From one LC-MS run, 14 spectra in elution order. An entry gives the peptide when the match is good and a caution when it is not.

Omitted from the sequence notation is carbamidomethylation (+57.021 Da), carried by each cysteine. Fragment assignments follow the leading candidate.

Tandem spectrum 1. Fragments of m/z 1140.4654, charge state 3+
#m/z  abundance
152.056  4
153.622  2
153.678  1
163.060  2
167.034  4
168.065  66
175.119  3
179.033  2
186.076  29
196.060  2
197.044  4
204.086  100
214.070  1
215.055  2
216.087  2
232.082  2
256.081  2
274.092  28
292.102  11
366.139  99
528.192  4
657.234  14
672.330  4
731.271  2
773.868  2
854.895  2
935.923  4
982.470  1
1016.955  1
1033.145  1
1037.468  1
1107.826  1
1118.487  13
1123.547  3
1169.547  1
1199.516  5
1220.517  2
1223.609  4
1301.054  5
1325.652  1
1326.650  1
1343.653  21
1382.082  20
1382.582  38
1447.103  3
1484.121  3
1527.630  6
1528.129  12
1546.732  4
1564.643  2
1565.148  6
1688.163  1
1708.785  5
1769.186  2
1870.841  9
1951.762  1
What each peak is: no ion series assigned
Hits: none found

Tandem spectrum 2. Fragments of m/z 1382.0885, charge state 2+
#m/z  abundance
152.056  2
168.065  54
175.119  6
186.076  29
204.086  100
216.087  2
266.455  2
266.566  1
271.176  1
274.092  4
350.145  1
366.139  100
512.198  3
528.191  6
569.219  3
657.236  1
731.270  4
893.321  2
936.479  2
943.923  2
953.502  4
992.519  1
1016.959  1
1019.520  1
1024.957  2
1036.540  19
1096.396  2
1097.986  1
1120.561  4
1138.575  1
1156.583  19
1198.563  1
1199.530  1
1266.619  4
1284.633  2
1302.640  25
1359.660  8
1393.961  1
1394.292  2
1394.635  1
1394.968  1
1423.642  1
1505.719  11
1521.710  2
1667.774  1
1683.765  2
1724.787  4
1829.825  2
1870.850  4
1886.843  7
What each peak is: no ion series assigned
Hits: no peptide assigned

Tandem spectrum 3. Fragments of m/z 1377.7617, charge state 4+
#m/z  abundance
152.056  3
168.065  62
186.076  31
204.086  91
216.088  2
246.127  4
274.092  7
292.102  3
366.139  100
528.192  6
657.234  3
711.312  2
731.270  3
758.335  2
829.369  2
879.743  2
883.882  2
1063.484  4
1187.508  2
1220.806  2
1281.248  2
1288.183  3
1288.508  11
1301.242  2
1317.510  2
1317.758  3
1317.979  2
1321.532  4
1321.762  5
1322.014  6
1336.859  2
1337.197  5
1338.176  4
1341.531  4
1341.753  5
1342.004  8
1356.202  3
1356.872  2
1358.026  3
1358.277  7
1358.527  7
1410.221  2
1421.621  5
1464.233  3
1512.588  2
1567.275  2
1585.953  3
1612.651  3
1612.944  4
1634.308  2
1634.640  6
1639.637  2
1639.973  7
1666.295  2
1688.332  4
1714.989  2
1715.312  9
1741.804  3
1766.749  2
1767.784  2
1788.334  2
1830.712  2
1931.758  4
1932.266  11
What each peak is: no ion series assigned
Hits: unidentified

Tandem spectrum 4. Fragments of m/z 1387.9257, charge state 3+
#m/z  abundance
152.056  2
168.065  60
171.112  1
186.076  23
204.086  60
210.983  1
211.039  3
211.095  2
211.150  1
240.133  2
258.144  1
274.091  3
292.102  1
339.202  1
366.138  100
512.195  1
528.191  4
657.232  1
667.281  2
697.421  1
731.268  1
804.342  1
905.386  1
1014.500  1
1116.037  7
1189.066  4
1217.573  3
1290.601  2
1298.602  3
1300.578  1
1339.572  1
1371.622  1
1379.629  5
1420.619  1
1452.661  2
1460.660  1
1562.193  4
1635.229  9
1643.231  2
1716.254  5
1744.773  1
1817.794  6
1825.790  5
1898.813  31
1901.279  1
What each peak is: 667.281 = y6, 804.342 = y7, 905.386 = y8, 171.112 = b2, 258.144 = b3, 697.421 = b7, 240.133 = b3-H2O, 339.202 = b4-H2O, 168.065 = oxonium HexNAc-2H2O, 186.076 = oxonium HexNAc-H2O, 204.086 = oxonium HexNAc, 366.138 = oxonium HexHexNAc, 512.195 = oxonium HexHexNAcFuc, 528.191 = oxonium Hex2HexNAc, 1014.500 = Y0++, 1116.037 = Y1++, 1189.066 = Y1+Fuc++, 1217.573 = Y2++, 1290.601 = Y2+Fuc++, 1298.602 = Y3++, 1379.629 = Y4++, 1460.660 = Y5++
Hits:
1) VASVININPNTTHSTGSCR, glycosylated (about 2134 Da of glycan, composition uncertain) 90%

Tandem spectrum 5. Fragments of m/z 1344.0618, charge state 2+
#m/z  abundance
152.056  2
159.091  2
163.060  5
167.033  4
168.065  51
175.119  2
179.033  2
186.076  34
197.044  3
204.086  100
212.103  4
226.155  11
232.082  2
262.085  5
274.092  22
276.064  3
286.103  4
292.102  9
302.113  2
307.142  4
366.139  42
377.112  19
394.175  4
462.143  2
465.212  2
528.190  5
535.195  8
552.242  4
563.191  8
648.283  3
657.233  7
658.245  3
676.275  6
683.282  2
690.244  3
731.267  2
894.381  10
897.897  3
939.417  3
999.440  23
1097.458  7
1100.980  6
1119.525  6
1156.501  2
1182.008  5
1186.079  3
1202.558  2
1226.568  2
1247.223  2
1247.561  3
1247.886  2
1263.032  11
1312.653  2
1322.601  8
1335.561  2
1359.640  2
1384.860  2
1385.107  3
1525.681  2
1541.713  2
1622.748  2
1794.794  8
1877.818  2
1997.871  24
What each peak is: 307.142 = y2, 394.175 = y3, 465.212 = y4, 552.242 = y5, 683.282 = y6, 894.381 = y8, 1119.525 = y10, 262.085 = b2, 377.112 = b3, 563.191 = b4, 676.275 = b5, 535.195 = a4, 648.283 = a5, 168.065 = oxonium HexNAc-2H2O, 186.076 = oxonium HexNAc-H2O, 204.086 = oxonium HexNAc, 366.139 = oxonium HexHexNAc, 528.190 = oxonium Hex2HexNAc, 897.897 = Y0++, 999.440 = Y1++, 1100.980 = Y2++, 1182.008 = Y3++, 1263.032 = Y4++, 1794.794 = Y0, 1997.871 = Y1, 212.103 = int. PN, 226.155 = int. PK, 276.064 = int. CD, 302.113 = int. DW, 462.143 = int. CDW, 159.091 = immonium W
Hits:
1) TCDWLPKPNMSASCK with an N-glycan of about 892 Da, composition not settled 90%

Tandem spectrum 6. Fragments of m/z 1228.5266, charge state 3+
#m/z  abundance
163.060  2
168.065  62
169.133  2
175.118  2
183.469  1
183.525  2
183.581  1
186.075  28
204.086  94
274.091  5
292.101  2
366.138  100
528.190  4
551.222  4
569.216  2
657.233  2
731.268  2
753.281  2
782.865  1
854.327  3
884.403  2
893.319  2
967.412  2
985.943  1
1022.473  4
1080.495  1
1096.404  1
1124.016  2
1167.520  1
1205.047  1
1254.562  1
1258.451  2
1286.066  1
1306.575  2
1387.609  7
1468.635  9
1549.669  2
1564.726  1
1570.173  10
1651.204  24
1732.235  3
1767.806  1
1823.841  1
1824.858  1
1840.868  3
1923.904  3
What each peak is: 175.118 = y1, 551.222 = y4, 753.281 = y6, 854.327 = y7, 967.412 = y8, 1080.495 = y9, 1167.520 = y10, 1254.562 = y11, 1564.726 = y14, 782.865 = y14++, 168.065 = oxonium HexNAc-2H2O, 186.075 = oxonium HexNAc-H2O, 204.086 = oxonium HexNAc, 274.091 = oxonium NeuAc-H2O, 292.101 = oxonium NeuAc, 366.138 = oxonium HexHexNAc, 528.190 = oxonium Hex2HexNAc, 657.233 = oxonium HexHexNAcNeuAc, 1022.473 = Y1++, 1124.016 = Y2++, 1205.047 = Y3++, 1286.066 = Y4++, 1840.868 = Y0
Hits:
1) YLPVNSSLLTSDCSER plus an N-glycan near 1841 Da; its composition is open, taking the precursor as the M+2 isotope peak 90%

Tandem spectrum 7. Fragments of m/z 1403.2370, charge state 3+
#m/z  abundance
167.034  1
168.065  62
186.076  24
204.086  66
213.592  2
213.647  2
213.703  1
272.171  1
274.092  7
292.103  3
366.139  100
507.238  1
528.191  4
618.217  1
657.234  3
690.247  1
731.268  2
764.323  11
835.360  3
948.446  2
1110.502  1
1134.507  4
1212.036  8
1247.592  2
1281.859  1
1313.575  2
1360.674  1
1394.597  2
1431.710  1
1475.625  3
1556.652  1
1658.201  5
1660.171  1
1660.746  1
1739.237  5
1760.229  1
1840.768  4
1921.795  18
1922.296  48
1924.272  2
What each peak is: 507.238 = y5, 764.323 = y7, 835.360 = y8, 948.446 = y9, 1134.507 = y11, 1247.592 = y12, 1360.674 = y13, 1431.710 = y14, 292.103 = b3-H2O, 1840.768 = b18-NH3, 168.065 = oxonium HexNAc-2H2O, 186.076 = oxonium HexNAc-H2O, 204.086 = oxonium HexNAc, 366.139 = oxonium HexHexNAc, 528.191 = oxonium Hex2HexNAc, 1110.502 = Y0++, 1212.036 = Y1++, 1313.575 = Y2++, 1394.597 = Y3++, 1475.625 = Y4++, 1556.652 = Y5++, 618.217 = int. PCGSTD
Hits:
1) GDHNDSYALLGELAPCGSTDK carrying about 1988 Da of N-glycan of unsettled composition 90%

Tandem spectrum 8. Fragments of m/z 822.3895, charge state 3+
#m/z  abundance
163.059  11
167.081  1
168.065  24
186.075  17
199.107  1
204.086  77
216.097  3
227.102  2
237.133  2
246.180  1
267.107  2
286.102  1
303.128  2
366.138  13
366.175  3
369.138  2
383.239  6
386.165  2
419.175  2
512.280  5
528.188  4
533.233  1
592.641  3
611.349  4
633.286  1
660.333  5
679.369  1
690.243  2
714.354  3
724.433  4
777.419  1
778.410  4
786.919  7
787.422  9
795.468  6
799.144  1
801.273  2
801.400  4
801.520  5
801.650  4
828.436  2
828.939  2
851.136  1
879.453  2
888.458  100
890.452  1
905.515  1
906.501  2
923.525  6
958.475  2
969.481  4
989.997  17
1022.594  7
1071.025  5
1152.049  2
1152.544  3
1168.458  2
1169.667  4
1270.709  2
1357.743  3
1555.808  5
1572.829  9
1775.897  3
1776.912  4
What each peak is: 246.180 = y2, 383.239 = y3, 512.280 = y4, 611.349 = y5, 724.433 = y6, 795.468 = y7, 923.525 = y8, 1022.594 = y9, 1169.667 = y10, 1270.709 = y11, 1357.743 = y12, 679.369 = y12++, 216.097 = b2, 303.128 = b3, 905.515 = y8-H2O, 906.501 = y8-NH3, 286.102 = b3-NH3, 386.165 = b4-H2O, 533.233 = b5-H2O, 633.286 = b6-NH3, 168.065 = oxonium HexNAc-2H2O, 186.075 = oxonium HexNAc-H2O, 204.086 = oxonium HexNAc, 366.138 = oxonium HexHexNAc, 528.188 = oxonium Hex2HexNAc, 592.641 = Y1+++, 660.333 = Y2+++, 714.354 = Y3+++, 786.919 = Y0++, 888.458 = Y1++, 989.997 = Y2++, 1071.025 = Y3++, 1152.049 = Y4++, 1572.829 = Y0, 1775.897 = Y1, 237.133 = int. HV, 267.107 = int. EH, 366.175 = int. VEH, 787.422 = Y0++ isotope, 1152.544 = Y4++ isotope, 1776.912 = Y1 isotope
Hits:
1) TN[+892.3172]STFVQALVEHVK 90%
Precursor error: -0.5 ppm | Share of listed intensity explained: 86% | Backbone bonds with an ion: 11 of 13 | Order not shown by the fragments: T1-N2, V13-K14

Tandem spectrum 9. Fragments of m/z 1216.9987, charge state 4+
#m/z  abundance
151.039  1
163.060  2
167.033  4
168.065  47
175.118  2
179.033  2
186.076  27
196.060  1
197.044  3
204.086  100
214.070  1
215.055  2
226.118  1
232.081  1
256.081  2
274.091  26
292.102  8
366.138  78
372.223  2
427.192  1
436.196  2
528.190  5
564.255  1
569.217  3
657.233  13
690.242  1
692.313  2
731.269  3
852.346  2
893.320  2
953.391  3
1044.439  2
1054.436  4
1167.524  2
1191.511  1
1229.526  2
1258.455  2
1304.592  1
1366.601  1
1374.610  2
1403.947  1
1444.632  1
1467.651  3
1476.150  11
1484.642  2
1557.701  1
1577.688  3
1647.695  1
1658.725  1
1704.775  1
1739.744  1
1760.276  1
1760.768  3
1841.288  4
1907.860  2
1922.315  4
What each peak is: 175.118 = y1, 436.196 = y3, 564.255 = y4, 692.313 = y5, 852.346 = y6, 953.391 = y7, 1054.436 = y8, 1167.524 = y9, 1444.632 = y11, 1557.701 = y12, 1704.775 = y13, 1044.439 = b10, 1191.511 = b11, 1304.592 = b12, 1467.651 = b13, 168.065 = oxonium HexNAc-2H2O, 186.076 = oxonium HexNAc-H2O, 204.086 = oxonium HexNAc, 274.091 = oxonium NeuAc-H2O, 292.102 = oxonium NeuAc, 366.138 = oxonium HexHexNAc, 528.190 = oxonium Hex2HexNAc, 657.233 = oxonium HexHexNAcNeuAc, 1374.610 = Y0++, 1476.150 = Y1++, 1577.688 = Y2++, 1658.725 = Y3++, 1739.744 = Y4++, 427.192 = int. PNSQ
Hits:
1) DVGSCPNSQVFLYN[+2116.7564]LTTCQQTCR 90%
Precursor error: -0.2 ppm | Share of listed intensity explained: 86% | Backbone bonds with an ion: 12 of 22 | Order not shown by the fragments: D1-V10, T21-C22

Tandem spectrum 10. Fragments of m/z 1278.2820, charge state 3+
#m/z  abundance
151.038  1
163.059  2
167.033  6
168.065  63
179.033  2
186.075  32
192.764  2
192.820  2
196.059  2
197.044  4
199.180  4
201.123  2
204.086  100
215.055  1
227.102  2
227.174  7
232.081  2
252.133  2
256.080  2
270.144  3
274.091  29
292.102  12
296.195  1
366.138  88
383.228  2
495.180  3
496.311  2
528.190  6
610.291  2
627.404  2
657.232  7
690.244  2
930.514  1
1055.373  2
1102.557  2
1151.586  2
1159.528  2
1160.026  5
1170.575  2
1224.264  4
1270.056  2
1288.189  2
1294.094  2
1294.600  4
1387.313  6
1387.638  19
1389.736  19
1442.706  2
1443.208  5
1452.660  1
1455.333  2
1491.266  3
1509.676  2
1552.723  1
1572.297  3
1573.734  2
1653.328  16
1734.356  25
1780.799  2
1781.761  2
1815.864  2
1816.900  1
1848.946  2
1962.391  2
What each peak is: no ion series assigned
Hits: unknown

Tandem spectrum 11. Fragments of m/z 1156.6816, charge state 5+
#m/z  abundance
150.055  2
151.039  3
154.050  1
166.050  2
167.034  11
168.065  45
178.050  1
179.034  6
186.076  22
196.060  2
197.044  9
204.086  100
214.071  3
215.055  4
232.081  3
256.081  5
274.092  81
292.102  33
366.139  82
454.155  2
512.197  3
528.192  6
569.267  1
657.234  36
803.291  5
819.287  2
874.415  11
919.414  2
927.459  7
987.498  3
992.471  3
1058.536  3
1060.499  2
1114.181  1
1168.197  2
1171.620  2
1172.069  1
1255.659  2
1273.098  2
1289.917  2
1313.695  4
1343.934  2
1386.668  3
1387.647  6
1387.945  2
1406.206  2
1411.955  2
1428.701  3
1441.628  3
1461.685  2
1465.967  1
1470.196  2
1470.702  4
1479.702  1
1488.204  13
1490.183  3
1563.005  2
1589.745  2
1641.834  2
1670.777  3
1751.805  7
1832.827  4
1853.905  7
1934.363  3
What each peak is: 569.267 = y5, 874.415 = y8, 987.498 = y9, 1058.536 = y10, 1171.620 = y11, 1313.695 = y13, 1641.834 = y16, 1853.905 = y18, 927.459 = y18++, 1172.069 = y23++, 1273.098 = y25++, 919.414 = b9, 1441.628 = b14-H2O, 168.065 = oxonium HexNAc-2H2O, 186.076 = oxonium HexNAc-H2O, 204.086 = oxonium HexNAc, 274.092 = oxonium NeuAc-H2O, 292.102 = oxonium NeuAc, 366.139 = oxonium HexHexNAc, 512.197 = oxonium HexHexNAcFuc, 528.192 = oxonium Hex2HexNAc, 657.234 = oxonium HexHexNAcNeuAc, 992.471 = Y1+++, 1114.181 = Y3+++, 1168.197 = Y4+++, 1386.668 = Y0++, 1488.204 = Y1++, 1589.745 = Y2++, 1670.777 = Y3++, 1751.805 = Y4++, 1832.827 = Y5++
Hits:
1) N[+3007.0580]ISDGFDGIPDNVDAALALPAHSYSGR 90%
Precursor error: -0.2 ppm | Share of listed intensity explained: 83% | Backbone bonds with an ion: 10 of 26 | Order not shown by the fragments: N1-I2, S3-D4, G5-I9, P10-D11, N12-D14, P20-H22, S23-R27

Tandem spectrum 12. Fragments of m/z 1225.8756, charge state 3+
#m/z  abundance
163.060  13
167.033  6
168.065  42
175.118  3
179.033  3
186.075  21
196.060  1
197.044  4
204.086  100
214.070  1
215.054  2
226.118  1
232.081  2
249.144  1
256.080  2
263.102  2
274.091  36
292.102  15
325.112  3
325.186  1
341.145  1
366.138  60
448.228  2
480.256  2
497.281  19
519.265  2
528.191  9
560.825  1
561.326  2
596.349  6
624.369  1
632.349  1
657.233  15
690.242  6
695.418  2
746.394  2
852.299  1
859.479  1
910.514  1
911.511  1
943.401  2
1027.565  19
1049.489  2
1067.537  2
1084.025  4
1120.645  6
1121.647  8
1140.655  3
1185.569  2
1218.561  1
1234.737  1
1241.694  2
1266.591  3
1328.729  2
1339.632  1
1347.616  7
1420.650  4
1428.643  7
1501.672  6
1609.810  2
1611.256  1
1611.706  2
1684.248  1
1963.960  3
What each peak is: 175.118 = y1, 448.228 = y3, 519.265 = y4, 632.349 = y5, 746.394 = y6, 859.479 = y7, 1027.565 = y9, 1140.655 = y10, 1241.694 = y11, 1328.729 = y12, 263.102 = b2, 168.065 = oxonium HexNAc-2H2O, 186.075 = oxonium HexNAc-H2O, 204.086 = oxonium HexNAc, 366.138 = oxonium HexHexNAc, 528.191 = oxonium Hex2HexNAc, 1084.025 = Y1++, 1185.569 = Y2++, 1266.591 = Y3++, 1347.616 = Y4++, 1428.643 = Y5++, 1963.960 = Y0
Hits:
1) DFVNCSTLPALNLASWR, glycosylated (about 1712 Da of glycan, composition uncertain) 90%

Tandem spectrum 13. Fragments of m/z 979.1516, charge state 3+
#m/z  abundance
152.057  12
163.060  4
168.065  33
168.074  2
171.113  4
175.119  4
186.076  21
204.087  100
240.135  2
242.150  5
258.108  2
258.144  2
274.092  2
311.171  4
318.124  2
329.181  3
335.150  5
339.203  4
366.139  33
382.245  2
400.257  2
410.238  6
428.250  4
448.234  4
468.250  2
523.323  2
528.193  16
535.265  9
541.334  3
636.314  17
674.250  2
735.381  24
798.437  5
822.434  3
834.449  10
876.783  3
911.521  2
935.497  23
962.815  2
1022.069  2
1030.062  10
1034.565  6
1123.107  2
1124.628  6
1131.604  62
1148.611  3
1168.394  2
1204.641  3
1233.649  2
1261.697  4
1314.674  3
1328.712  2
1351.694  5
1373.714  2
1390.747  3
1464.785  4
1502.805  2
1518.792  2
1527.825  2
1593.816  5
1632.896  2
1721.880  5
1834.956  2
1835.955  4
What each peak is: 175.119 = y1, 335.150 = y2, 448.234 = y3, 535.265 = y4, 636.314 = y5, 735.381 = y6, 834.449 = y7, 935.497 = y8, 468.250 = y8++, 1034.565 = y9, 1148.611 = y10, 1261.697 = y11, 1390.747 = y12, 1518.792 = y13, 171.113 = b2, 242.150 = b3, 329.181 = b4, 428.250 = b5, 541.334 = b6, 798.437 = b8, 911.521 = b9, 1124.628 = b11, 318.124 = y2-NH3, 1373.714 = y12-NH3, 311.171 = b4-H2O, 410.238 = b5-H2O, 523.323 = b6-H2O, 400.257 = a5, 168.065 = oxonium HexNAc-2H2O, 186.076 = oxonium HexNAc-H2O, 204.087 = oxonium HexNAc, 366.139 = oxonium HexHexNAc, 528.193 = oxonium Hex2HexNAc, 822.434 = Y2+++, 1030.062 = Y0++, 1204.641 = Y1+Fuc++, 240.135 = int. ASV-H2O, 258.108 = int. QE, 258.144 = int. ASV
Hits:
1) GIASVLQELN[+876.3223]VTVVTSLCR 90%
Precursor error: -1.2 ppm | Share of listed intensity explained: 74% | Backbone bonds with an ion: 17 of 18 | Order not shown by the fragments: G1-I2

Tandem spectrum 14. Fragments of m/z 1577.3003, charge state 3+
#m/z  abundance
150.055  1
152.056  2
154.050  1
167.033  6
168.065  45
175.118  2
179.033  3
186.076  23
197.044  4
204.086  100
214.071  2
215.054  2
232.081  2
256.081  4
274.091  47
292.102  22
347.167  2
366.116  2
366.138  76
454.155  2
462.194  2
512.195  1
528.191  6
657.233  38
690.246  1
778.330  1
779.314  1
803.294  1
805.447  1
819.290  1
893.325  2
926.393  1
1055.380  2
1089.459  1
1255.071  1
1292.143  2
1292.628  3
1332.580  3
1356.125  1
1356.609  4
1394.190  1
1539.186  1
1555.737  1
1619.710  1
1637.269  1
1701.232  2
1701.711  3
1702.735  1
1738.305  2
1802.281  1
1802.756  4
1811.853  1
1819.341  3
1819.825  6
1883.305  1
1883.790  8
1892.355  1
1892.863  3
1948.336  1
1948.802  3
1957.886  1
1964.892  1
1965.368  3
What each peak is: 175.118 = y1, 347.167 = y3, 778.330 = y6, 1332.580 = y10, 168.065 = oxonium HexNAc-2H2O, 186.076 = oxonium HexNAc-H2O, 204.086 = oxonium HexNAc, 274.091 = oxonium NeuAc-H2O, 292.102 = oxonium NeuAc, 366.138 = oxonium HexHexNAc, 512.195 = oxonium HexHexNAcFuc, 528.191 = oxonium Hex2HexNAc, 657.233 = oxonium HexHexNAcNeuAc, 1356.125 = Y1++, 1619.710 = Y4++
Hits:
1) QLEEFLN[+2221.7878]QSSPFYFWMNGDR 90%
Precursor error: -6.4 ppm | Share of listed intensity explained: 78% | Backbone bonds with an ion: 4 of 19 | Order not shown by the fragments: Q1-S10, P11-F14, W15-N17, G18-D19

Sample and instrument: Proteins were subjected to digestion with trypsin. Peptides were fragmented with HCD.